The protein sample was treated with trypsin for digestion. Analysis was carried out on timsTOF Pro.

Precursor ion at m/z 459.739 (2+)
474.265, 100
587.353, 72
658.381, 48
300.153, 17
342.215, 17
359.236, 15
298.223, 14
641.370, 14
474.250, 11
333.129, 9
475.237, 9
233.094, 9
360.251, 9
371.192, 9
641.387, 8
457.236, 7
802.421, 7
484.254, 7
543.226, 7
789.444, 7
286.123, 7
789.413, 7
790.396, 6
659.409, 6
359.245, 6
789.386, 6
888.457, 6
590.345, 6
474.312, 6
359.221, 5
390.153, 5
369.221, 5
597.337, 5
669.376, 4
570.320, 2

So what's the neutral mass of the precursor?
Neutral mass: 917.463 Da; formula: (m/z − 1.00728) × 2.

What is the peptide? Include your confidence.
EMAIDALR
Estimated confidence: 99%

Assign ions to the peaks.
[(233.094, "a2"), (300.153, "internal AID"), (342.215, "y3-NH3"), (359.236, "y3"), (371.192, "internal AIDA"), (457.236, "y4-NH3"), (474.265, "y4"), (570.320, "y5-NH3"), (587.353, "y5"), (641.370, "y6-NH3"), (658.381, "y6"), (789.444, "y7")]